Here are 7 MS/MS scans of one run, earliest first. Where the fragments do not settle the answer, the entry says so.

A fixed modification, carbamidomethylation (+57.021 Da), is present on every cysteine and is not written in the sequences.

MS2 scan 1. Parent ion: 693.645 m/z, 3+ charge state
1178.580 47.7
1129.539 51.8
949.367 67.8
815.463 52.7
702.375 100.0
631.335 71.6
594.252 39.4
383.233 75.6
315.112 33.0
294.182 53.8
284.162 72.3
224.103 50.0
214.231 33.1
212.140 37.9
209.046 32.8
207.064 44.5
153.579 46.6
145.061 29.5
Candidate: ICNHCTYPGCLAACPRK at M+1 - good
Fragment assignments:
315.112  int PGC
383.233  y3-NH3+
631.335  y5+
702.375  y6+
815.463  y7+
949.367  b7+
1129.539  y10+

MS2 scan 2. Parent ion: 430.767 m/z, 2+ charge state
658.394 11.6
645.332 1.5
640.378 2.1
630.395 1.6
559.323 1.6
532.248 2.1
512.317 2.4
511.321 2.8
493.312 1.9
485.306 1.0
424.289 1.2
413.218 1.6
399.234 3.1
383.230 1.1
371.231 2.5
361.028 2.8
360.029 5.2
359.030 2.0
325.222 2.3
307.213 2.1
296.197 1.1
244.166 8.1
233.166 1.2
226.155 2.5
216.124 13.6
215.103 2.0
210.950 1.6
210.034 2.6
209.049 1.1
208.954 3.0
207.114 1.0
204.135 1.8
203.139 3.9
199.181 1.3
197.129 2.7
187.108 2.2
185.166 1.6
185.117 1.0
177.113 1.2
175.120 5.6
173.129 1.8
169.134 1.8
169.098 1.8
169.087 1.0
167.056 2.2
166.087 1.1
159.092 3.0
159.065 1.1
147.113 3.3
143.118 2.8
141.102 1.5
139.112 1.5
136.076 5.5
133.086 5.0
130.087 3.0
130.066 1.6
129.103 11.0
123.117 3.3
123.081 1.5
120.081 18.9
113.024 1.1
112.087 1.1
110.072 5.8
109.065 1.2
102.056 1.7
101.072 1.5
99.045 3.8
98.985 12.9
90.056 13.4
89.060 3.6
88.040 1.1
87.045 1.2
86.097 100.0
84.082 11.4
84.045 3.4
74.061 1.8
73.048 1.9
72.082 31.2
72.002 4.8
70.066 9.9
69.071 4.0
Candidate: KPVVSFIA - fair
Fragment assignments:
70.066  P immonium
72.082  V immonium
84.082  K-NH3 immonium
86.097  L/I immonium
90.056  y1+
120.081  F immonium
169.098  int VS-H2O
169.134  int PV-CO
187.108  int VS
197.129  int PV
203.139  y2+
204.135  b4-NH3++
226.155  b2+
296.197  int PVV
307.213  b3-H2O+
325.222  b3+
383.230  int PVVS
424.289  b4+
493.312  b5-H2O+
511.321  b5+
630.395  a6+
640.378  b6-H2O+
658.394  b6+

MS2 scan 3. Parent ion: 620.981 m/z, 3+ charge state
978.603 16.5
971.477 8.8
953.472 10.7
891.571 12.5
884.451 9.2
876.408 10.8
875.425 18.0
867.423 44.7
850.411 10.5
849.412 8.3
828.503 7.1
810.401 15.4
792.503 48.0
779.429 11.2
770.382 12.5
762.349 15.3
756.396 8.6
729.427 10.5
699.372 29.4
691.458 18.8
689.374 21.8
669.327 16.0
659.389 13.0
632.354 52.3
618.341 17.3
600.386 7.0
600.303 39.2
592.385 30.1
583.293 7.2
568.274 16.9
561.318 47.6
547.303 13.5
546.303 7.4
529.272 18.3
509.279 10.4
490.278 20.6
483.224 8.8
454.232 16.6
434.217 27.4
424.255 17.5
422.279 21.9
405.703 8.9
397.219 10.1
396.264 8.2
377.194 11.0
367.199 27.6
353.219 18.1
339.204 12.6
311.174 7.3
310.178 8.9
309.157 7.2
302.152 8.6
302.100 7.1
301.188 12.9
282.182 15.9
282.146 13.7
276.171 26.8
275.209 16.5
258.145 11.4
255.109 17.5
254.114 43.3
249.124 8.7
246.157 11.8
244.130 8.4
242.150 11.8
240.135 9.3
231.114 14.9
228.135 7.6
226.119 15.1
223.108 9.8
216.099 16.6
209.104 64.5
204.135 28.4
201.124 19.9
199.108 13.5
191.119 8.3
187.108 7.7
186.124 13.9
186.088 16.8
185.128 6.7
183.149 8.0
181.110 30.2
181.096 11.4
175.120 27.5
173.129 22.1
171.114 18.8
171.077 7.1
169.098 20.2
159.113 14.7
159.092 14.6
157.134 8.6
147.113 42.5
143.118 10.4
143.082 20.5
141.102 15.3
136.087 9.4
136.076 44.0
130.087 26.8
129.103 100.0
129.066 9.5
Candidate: unassigned

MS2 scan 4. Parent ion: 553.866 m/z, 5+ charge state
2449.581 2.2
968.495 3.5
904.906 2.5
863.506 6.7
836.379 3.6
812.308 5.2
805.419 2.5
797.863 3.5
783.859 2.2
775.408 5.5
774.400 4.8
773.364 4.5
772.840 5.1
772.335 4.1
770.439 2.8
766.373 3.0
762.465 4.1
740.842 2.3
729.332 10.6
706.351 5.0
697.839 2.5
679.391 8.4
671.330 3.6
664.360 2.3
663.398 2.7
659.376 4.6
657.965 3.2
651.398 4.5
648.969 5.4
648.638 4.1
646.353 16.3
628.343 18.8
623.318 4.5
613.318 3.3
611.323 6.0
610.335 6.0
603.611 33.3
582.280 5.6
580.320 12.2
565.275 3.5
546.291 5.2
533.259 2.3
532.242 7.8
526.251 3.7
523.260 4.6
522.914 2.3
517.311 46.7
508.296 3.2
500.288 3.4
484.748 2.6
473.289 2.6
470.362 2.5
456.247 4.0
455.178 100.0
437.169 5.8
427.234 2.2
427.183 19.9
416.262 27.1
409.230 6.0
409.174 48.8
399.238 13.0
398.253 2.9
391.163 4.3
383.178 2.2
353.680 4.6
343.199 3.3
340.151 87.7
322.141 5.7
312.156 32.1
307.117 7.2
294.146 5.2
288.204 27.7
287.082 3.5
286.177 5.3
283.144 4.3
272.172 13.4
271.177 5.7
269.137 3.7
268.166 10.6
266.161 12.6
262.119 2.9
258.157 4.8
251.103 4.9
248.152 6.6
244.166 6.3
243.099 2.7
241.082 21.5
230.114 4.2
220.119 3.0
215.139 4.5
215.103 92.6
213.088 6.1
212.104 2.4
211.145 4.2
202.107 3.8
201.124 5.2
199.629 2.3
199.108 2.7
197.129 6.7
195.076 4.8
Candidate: HKLEDM(+15.99)VKDSEEHVDYFETQLR at M+1 - firm
Fragment assignments:
248.152  b2-H2O+
266.161  b2+
271.177  y2-NH3+
288.204  y2+
343.199  int VKD
398.253  y3-H2O+
399.238  y3-NH3+
416.262  y3+
500.288  y4-NH3+
517.311  y4+
526.251  y21^5
532.242  b13+++
603.611  b15+++
623.318  b5+
628.343  y5-H2O+
646.353  y5+
657.965  b16+++
706.351  b6-CH4SO+
729.332  b12++
775.408  y6-H2O+
797.863  b13++
805.419  b7-CH4SO+
904.906  b15++

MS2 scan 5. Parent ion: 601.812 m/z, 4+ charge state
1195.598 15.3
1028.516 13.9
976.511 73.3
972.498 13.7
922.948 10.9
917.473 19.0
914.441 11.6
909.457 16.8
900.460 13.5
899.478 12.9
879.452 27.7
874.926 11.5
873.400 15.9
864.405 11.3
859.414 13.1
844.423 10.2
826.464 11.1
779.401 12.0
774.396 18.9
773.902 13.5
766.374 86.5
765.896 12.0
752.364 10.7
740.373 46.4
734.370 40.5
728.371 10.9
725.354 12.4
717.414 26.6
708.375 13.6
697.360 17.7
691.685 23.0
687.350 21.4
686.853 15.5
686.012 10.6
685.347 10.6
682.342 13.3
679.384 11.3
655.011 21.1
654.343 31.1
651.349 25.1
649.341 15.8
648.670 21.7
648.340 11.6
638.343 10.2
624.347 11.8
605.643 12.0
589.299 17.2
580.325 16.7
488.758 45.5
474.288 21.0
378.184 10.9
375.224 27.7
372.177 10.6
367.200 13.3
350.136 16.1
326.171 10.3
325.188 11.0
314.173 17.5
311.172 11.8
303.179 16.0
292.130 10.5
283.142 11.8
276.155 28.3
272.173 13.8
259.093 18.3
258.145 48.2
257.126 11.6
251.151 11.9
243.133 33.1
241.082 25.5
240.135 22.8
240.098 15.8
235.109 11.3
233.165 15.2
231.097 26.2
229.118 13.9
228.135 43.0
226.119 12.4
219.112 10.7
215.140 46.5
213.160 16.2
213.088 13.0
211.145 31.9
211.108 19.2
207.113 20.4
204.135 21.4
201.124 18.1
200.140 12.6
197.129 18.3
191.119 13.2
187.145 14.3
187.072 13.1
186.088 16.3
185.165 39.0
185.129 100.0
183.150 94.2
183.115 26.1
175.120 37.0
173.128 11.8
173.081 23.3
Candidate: no confident match

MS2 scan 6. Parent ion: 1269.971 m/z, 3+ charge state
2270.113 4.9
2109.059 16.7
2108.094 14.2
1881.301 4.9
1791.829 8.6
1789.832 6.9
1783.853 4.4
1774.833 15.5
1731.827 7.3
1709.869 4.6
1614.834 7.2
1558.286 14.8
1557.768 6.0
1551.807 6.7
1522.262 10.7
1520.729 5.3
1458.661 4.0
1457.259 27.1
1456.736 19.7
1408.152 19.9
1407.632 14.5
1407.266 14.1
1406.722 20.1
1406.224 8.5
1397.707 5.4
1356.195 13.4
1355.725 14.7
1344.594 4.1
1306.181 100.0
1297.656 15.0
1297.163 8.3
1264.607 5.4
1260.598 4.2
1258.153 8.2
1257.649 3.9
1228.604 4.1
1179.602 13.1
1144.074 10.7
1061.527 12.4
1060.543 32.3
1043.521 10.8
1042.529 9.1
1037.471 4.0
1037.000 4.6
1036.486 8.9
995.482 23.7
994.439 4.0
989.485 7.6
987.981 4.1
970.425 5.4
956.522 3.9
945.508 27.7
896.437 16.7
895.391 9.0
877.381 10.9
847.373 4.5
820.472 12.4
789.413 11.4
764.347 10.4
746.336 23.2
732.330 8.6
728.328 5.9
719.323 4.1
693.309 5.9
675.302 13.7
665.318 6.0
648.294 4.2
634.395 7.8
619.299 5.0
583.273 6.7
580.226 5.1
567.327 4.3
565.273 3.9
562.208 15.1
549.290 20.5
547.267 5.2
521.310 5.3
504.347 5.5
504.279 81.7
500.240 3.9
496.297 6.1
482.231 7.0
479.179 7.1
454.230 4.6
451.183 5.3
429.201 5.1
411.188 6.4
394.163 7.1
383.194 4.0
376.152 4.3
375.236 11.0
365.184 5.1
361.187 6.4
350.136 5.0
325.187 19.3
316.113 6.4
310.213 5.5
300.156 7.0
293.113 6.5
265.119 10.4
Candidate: TYEGELAMTTVPGVAPVLWPFSVWDDRVADELSR at M+1 - firm
Fragment assignments:
265.119  b2+
293.113  int YE
300.156  int GEL
310.213  int PVL
316.113  int EGE
325.187  int PGVA
350.136  int YEG
375.236  y3+
376.152  b3-H2O+
394.163  b3+
429.201  int EGEL
451.183  b4+
479.179  int YEGE
496.297  int PVLW
504.279  y4+
521.310  int PGVAPV
562.208  b5-H2O+
580.226  b5+
619.299  y5+
665.318  a6+
675.302  b6-H2O+
693.309  b6+
746.336  b7-H2O+
764.347  b7+
789.413  y7+
877.381  b8-H2O+
895.391  b8+
896.437  y15++
945.508  y8+
989.485  y16++
1037.000  y17-H2O++
1042.529  y9-H2O+
1043.521  y9-NH3+
1060.543  y9+
1144.074  y19++
1179.602  y20++
1257.649  y22++
1258.153  y22++ isotope
1297.163  y23-H2O++
1297.656  y23-NH3++
1306.181  y23++
1355.725  y24++
1397.707  y25-NH3++
1406.224  y25++
1406.722  y25++ isotope
1456.736  y26++
1520.729  b15+
1522.262  y27++
1557.768  y28++
1774.833  y15-NH3+
2270.113  y19-NH3+

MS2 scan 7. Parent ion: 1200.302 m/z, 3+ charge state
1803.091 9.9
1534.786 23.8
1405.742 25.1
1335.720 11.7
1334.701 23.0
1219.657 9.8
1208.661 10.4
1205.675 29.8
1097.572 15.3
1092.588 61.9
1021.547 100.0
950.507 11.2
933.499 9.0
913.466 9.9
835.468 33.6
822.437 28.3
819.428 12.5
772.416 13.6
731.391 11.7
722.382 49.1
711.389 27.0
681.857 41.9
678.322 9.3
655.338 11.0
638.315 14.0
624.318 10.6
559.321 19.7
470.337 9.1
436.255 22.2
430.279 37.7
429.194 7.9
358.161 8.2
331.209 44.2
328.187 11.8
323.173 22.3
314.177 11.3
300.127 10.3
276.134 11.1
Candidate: GFAPPQISDAIQLNNAVVDLEAELAWIYEVGVR at M+1 - good
Fragment assignments:
276.134  b3+
314.177  y3-NH3+
323.173  int PPQ
328.187  int VDL
331.209  y3+
358.161  int DLE
430.279  y4+
436.255  int PPQI
559.321  y5+
638.315  int PPQISD
711.389  b7+
722.382  y6+
835.468  y7+
1021.547  y8+
1092.588  y9+
1097.572  b11+
1205.675  y10+
1334.701  y11+
1405.742  y12+
1534.786  y13+

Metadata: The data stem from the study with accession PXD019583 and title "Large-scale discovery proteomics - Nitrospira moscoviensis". Material from Nitrospira moscoviensis was analysed. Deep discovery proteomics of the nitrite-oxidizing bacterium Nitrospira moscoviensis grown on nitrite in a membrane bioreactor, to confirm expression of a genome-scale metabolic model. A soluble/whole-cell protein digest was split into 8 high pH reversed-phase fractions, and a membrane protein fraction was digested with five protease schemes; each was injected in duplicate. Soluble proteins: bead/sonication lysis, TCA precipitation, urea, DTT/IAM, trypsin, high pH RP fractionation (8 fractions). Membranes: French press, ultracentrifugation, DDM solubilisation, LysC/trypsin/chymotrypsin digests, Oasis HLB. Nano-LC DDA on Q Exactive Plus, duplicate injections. Sample details: strain: M-1; genome: NZ_CP011801.1; material: cells; medium: NOB mineral salts medium with nitrite; setting: membrane bioreactor, steady state; extract: membrane protein fraction (DDM solubilised). Protease for the digest: trypsin.